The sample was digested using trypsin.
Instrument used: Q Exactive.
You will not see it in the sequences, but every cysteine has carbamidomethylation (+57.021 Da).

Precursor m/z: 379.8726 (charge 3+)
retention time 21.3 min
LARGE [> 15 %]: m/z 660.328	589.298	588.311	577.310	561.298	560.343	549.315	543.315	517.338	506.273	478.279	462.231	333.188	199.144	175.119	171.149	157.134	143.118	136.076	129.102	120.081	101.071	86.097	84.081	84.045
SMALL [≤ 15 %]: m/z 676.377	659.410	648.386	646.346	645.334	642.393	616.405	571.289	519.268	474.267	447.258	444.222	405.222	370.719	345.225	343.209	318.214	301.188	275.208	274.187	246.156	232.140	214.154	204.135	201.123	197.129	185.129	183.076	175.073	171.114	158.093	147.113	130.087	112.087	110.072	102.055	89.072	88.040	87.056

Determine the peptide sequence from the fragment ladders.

Precursor m/z 379.8726 at 3+ works out to 1136.596 Da neutral mass.

y-ion series, C-terminus onward, starting at 19.018 (water plus a proton):
y1 175.119: +156.101 = R
y2 246.156: +71.037 = A
y3 333.188: +87.032 = S
y4 462.231: +129.043 = E
y5 561.298: +99.067 = V
Gap from the last y ion to MH+: 576.31 = a gap of unknown composition

b ladder, starting at 1.007 for a proton, read from the N-terminus:
b? 343.209: +342.202 = a gap of unknown composition
b? 506.273: +163.064 = Y
b? 577.310: +71.037 = A
b? 676.377: +99.067 = V

Partial sequence: [342.202]YAVESAR.

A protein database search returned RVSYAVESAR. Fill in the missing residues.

Gap 342.202 -> RVS (342.202)
Peptide mass: 1136.594 Da (calculated).

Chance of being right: 0.99
Annotation: {"84.045": "imm. E-H2O", "102.055": "imm. E", "112.087": "imm. R-NH3", "136.076": "imm. Y", "158.093": "y1-NH3", "175.119": "y1", "246.156": "y2", "333.188": "y3", "343.209": "b3", "444.222": "y4-H2O", "462.231": "y4", "478.279": "a4", "506.273": "b4", "549.315": "a5", "561.298": "y5", "577.310": "b5", "648.386": "a6", "676.377": "b6"}